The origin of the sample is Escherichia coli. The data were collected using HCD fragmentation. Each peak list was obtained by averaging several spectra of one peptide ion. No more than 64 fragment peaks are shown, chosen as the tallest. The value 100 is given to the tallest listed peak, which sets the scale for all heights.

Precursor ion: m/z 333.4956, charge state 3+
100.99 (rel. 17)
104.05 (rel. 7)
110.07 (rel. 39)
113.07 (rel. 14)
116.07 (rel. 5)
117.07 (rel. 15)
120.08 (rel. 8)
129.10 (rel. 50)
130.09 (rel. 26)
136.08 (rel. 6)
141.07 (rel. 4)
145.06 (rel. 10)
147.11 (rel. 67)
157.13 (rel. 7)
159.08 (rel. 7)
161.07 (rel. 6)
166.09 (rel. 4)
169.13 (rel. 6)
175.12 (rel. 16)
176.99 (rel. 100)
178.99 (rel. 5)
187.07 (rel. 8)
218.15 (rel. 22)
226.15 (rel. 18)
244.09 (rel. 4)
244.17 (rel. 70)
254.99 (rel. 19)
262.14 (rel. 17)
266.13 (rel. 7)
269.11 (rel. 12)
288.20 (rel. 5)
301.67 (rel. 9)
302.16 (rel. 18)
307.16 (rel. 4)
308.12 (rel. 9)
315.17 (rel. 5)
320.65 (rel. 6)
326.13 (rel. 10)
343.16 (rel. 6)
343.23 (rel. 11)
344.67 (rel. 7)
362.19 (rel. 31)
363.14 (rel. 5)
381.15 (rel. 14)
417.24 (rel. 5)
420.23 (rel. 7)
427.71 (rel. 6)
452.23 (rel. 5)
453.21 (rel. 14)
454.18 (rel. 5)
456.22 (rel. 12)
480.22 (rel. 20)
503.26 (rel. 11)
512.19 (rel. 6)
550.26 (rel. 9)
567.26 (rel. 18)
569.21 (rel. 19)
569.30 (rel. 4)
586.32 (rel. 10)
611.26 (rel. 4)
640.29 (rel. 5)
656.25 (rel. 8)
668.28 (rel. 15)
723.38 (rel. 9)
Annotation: 147.11 -> y1; 244.17 -> y2; 343.23 -> y3; 586.32 -> y5; 723.38 -> y6; 362.19 -> y6^2; 427.71 -> y7^2; 456.22 -> y8^2; 145.06 -> b2; 656.25 -> b6; 129.10 -> y1-H2O; 130.09 -> y1-NH3; 226.15 -> y2-H2O; 569.30 -> y5-NH3; 117.07 -> a2; 326.13 -> GMH internal; 343.16 -> QDV internal; 381.15 -> HQD internal; 454.18 -> GMHQ internal; 480.22 -> HQDV internal; 512.19 -> MHQD internal; 104.05 -> imm. M; 110.07 -> imm. H
Sequence: SGMHQDVPK
Confidence in the match: very strong, 99%
PTMs: none
Cleavages seen: 7 of 8
From protein: Peptidyl-prolyl cis-trans isomerase B (ppiB, P23869)
Protein positions: 144-152
Order taken from the database: Q5-D6